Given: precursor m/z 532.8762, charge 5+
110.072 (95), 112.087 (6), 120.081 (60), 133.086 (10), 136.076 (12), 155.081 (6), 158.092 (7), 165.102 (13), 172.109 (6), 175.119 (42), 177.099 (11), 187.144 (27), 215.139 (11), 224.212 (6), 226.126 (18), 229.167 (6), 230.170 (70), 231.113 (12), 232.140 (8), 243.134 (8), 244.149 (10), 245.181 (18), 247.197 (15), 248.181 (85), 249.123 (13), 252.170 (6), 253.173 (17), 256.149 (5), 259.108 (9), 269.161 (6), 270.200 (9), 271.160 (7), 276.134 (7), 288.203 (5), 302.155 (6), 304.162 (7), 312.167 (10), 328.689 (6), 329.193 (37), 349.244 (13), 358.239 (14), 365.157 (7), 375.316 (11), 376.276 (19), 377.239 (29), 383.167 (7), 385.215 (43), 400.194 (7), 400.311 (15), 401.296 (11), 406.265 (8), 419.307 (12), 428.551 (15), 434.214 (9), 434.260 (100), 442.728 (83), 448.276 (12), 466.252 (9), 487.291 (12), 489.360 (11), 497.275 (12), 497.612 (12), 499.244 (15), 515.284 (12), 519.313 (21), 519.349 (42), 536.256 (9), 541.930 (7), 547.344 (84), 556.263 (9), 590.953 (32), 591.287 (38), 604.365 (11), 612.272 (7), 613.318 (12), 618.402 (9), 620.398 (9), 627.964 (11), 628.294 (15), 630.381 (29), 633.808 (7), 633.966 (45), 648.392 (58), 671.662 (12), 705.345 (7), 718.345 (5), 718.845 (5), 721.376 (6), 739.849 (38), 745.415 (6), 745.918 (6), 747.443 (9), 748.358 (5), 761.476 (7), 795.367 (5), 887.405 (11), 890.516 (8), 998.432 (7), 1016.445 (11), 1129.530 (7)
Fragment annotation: y1 +R at 175.12 | y2 +G at 232.14 | y3 +P at 329.19 | y3^2 at 165.10 | y4 +H at 466.25 | y5 +F at 613.32 | y6^2 +R at 385.22 | y7^2 +D at 442.73 | y10^3 +RQD at 428.55 | y12^2 +PD at 748.36 | y12^3 at 499.24 | y13^3 +Q at 541.93 | y14^3 +F at 590.95 | y15^3 +E at 633.97 | y16^3 +I at 671.66 | y17^3 +T at 705.35 | b1 +[TMT6plex]-F at 377.24 | b2 +G at 434.26 | b3 +L at 547.34 | b4 +T at 648.39 | b5 +I at 761.48 | b6 +E at 890.52 | y1-17 at 158.09 | y3-17 at 312.17 | y7-17^2 at 434.21 | y10-17^2 at 633.81 | y12-17^2 at 739.85 | b4-18 at 630.38 | a1 at 349.24 | a2 at 406.27 | a3 at 519.35 | a4 at 620.40 | int. PG at 155.08 | int. LT-28 at 187.14 | int. LT at 215.14 | int. IE at 243.13 | int. FQ at 276.13 | int. DRQ at 400.19 | int. DRFH at 556.26 | int. PDRQD at 612.27 | H immonium at 110.07 | R-17 immonium at 112.09 | F immonium at 120.08 | cleaved tag at 230.17 | y14^3 isotope at 591.29
Suggested sequence: [TMT6plex]-FGLTIEFQPDRQDDRFHPGR, 99%
Modified residues: a TMT 6/10/11-plex tag on the N-terminus
Molecular formula: C116[13C]4H179N34[15N]O34
Theoretical neutral mass: 2659.3458 Da
Precursor mass error: -0.5 ppm
Matched intensity: 66%
Bonds covered: 16 of 19
Precursor neutral mass: 2659.345 Da
Order taken from the database: P9-D10, R11-D13

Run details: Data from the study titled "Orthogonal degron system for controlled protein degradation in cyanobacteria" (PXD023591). The sample was prepared from Synechococcus elongatus PCC 7942 = FACHB-805. Recorded for this sample: strain: PCC 7942; method: TMT labelling, nanoLC-MS/MS Q Exactive HF-X, HCD DDA; mixed conditions: uninduced, 2 h induced, 4 h induced degron system (3 replicates each). Proteins were proteolysed with trypsin.